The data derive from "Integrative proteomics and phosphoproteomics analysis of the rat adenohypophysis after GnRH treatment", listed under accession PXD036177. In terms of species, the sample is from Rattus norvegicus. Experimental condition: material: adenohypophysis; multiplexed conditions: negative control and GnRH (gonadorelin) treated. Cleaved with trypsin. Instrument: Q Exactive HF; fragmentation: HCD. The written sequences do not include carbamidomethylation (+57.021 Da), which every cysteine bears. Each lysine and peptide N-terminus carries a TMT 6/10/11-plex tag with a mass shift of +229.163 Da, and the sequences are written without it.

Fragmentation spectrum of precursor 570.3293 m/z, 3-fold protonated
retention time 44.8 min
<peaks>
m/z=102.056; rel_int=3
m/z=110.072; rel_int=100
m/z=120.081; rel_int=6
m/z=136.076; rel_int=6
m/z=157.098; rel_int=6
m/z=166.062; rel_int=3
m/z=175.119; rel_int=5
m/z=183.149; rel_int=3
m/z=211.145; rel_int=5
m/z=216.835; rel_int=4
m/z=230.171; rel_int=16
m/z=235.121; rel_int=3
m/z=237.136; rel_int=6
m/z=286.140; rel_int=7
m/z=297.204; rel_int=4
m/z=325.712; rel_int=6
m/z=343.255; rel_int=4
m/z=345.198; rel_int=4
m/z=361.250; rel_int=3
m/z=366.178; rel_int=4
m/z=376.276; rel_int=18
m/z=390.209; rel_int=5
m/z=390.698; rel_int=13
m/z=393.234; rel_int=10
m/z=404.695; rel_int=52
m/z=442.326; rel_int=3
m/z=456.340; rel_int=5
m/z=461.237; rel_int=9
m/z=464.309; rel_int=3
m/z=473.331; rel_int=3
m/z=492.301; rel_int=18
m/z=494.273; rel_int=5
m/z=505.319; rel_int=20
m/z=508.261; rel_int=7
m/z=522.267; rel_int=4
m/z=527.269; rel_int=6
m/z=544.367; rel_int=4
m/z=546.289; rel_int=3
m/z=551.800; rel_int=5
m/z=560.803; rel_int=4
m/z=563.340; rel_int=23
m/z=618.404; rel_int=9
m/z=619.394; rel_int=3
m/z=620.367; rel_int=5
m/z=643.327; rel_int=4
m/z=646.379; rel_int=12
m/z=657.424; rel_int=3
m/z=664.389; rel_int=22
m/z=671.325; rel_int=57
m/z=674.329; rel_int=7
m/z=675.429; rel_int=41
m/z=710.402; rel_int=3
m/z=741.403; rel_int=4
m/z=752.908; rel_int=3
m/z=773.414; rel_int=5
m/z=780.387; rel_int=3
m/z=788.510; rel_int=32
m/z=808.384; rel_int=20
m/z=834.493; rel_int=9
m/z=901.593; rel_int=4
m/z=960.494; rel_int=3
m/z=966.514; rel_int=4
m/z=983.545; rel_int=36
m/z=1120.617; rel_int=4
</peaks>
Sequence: DYYHILGIEK
How sure: 0.99
Close rivals: n/a
Precursor error: +3.5 ppm
Matched intensity: 58%
Backbone bonds with an ion: 9 of 9
Precursor neutral mass: 1707.966 Da
Residues whose order the peaks leave open: none
Fragment annotation: Imm-E at 102.056 | Imm-H at 110.072 | Imm-Y at 136.076 | intact tag at 230.171 | b1 at 345.198 | y1 at 376.276 | b4^2 at 404.695 | b5^2 at 461.237 | y2 at 505.319 | b2 at 508.261 | b7^2 at 546.289 | y3 at 618.404 | a3 at 643.327 | b3 at 671.325 | y4 at 675.429 | a4 at 780.387 | y5 at 788.510 | b4 at 808.384 | y6 at 901.593